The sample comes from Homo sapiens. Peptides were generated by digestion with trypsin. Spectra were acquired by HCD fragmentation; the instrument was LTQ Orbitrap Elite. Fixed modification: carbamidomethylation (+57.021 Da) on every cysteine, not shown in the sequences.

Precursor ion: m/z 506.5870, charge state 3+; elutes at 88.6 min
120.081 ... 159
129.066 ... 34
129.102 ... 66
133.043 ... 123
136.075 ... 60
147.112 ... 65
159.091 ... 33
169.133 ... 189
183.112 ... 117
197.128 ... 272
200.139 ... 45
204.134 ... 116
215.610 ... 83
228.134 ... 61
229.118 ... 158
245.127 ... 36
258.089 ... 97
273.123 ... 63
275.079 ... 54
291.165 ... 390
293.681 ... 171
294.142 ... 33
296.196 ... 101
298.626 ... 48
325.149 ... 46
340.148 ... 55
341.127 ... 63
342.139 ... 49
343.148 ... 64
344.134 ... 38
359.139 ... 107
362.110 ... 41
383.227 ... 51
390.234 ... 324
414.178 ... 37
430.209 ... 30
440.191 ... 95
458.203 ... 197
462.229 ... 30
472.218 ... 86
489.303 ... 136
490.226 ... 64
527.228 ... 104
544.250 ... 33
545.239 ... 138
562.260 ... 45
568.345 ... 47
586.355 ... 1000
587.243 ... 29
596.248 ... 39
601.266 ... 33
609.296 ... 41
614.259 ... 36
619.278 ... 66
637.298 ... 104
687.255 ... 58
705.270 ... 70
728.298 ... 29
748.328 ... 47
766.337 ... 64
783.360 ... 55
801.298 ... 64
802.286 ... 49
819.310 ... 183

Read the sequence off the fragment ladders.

For the precursor at m/z 506.5870 in charge state 3+, the neutral mass is 1516.739 Da.

Here is the y series, read from the C-terminus and starting from water plus a proton (19.018):
y1 147.112: +128.094 = K
y2 204.134: +57.022 = G
y3 291.165: +87.031 = S
y4 390.234: +99.069 = V
y5 489.303: +99.069 = V
y6 586.355: +97.052 = P
Final y -> MH+: 931.39 = a stretch that the mass alone does not identify

Start at 1.007 (a proton) and follow the b series from the N-terminus:
b2 258.089: +257.082 = possibly C(+57.02) + P, or E + Q
b3 359.139: +101.050 = T
b4 458.203: +99.064 = V
b5 545.239: +87.036 = S
b6 705.270: +160.031 = C(+57.02)
b7 819.310: +114.040 = N

Between the cleavages of b 819.310 and y 586.355, by the precursor mass: 113.09 = L/I

Combined: <gap 257.082>TVSCNLPVVSGK. These steps give only the mass of each gap. Any L could be I.

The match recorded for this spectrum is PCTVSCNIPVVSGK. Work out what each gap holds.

The gap of 257.082 is PC(cam), calculated 257.083.
The peptide's calculated mass is 1516.738 Da.

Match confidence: near certain
Fragment annotation: 147.11 (y1) | 204.13 (y2) | 291.17 (y3) | 390.23 (y4) | 489.30 (y5) | 586.36 (y6) | 293.68 (y6(2+)) | 258.09 (b2) | 359.14 (b3) | 458.20 (b4) | 545.24 (b5) | 705.27 (b6) | 819.31 (b7) | 129.10 (y1-18) | 568.35 (y6-18) | 341.13 (b3-18) | 440.19 (b4-18) | 527.23 (b5-18) | 687.26 (b6-18) | 801.30 (b7-18) | 802.29 (b7-17) | 430.21 (a4) | 169.13 (int(PV-28)) | 197.13 (int(PV)) | 200.14 (int(NI-28)) | 228.13 (int(NI)) | 275.08 (int(CN)) | 296.20 (int(PVV)) | 362.11 (int(SCN)) | 383.23 (int(PVVS)) | 133.04 (imm. C(cam))